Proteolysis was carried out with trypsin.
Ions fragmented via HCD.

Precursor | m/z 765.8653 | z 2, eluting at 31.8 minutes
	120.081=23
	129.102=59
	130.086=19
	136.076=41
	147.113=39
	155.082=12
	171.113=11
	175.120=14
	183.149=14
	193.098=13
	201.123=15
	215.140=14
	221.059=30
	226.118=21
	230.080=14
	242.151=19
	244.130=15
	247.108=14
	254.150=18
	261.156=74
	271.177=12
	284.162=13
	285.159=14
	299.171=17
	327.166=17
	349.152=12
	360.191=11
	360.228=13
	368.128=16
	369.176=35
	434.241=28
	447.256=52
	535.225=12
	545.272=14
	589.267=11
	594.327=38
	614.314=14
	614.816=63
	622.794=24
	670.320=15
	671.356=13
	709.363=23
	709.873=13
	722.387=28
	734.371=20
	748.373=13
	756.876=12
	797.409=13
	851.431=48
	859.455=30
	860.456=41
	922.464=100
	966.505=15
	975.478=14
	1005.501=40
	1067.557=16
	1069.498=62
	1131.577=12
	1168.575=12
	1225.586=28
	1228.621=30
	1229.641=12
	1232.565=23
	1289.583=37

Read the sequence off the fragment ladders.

For precursor m/z 765.8653 and charge 2+: neutral mass 1529.716 Da.

The y-ion series, read from the C-terminus, with a start of 19.018 (water plus a proton):
y1 147.113: +128.095 = K
y2 261.156: +114.043 = N
y3 360.228: +99.072 = V
y4 447.256: +87.028 = S
y5 594.327: +147.071 = F
y6 722.387: +128.060 = Q
y7 851.431: +129.044 = E
y8 922.464: +71.033 = A
y9 1069.498: +147.034 = M(+15.99)
y10 1232.565: +163.067 = Y
y11 1289.583: +57.018 = G
Difference between MH+ and the last y ion: 241.14 = perhaps L/I + Q (order unknown)

b ions: N-terminus first, starting mass one proton (1.007):
b? 242.151: +241.144 = perhaps L/I + Q (order unknown)
b? 299.171: +57.020 = G

So far the sequence reads [241.144]GYM(ox)AEQFSVNK, with masses in place of the unread parts.

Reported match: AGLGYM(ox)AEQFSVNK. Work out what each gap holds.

AGL weighs 241.143, for the gap of 241.144.
Peptide mass: 1529.718 Da (calculated).

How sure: secure
Peak annotations:
ion	m/z
immonium F	120.08
y1-18	129.10
y1-17	130.09
immonium Y	136.08
y1	147.11
int(GL)	171.11
b3	242.15
y2-17	244.13
y2	261.16
a4	271.18
b4	299.17
y3	360.23
int(GYM(ox))	368.13
y4	447.26
b6-64	545.27
y5	594.33
y6	722.39
y7	851.43
y8	922.46
y9-64	1005.50
y9	1069.50
y11-64	1225.59
y10	1232.57
y11	1289.58